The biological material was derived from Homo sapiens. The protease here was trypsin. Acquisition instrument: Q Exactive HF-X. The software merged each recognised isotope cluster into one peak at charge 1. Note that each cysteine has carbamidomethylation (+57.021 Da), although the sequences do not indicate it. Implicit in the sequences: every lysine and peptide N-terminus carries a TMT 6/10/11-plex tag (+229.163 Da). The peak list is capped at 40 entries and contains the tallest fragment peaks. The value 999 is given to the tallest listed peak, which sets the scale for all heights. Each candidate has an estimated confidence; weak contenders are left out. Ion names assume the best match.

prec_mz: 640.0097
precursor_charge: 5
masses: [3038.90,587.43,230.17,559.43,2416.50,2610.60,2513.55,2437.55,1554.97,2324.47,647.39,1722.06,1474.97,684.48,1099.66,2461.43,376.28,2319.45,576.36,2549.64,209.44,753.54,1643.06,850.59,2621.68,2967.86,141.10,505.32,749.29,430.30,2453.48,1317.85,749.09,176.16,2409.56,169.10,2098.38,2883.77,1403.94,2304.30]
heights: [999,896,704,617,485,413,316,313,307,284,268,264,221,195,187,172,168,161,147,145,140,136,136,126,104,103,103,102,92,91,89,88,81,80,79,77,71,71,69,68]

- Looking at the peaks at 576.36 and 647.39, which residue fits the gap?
  The difference is 71.03, which corresponds to alanine (A), residue mass 71.04.

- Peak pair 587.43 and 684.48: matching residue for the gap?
  The two peaks differ by 97.05; this matches proline (P), residue mass 97.05.

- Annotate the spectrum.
  y1 = 376.28; y2 = 505.32; y3 = 576.36; y4 = 647.39; y8 = 1099.66; y12 = 1722.06; b1 = 587.43; b2 = 684.48; b7 = 1403.94; b8 = 1474.97; b10 = 1643.06; b16 = 2549.64; a1 = 559.43; a3 = 753.54; PA-CO internal = 141.10; PA internal = 169.10; whole tag = 230.17

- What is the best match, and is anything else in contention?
  1. KPPPPAKAPAPKPELIAAEK - confident, 99%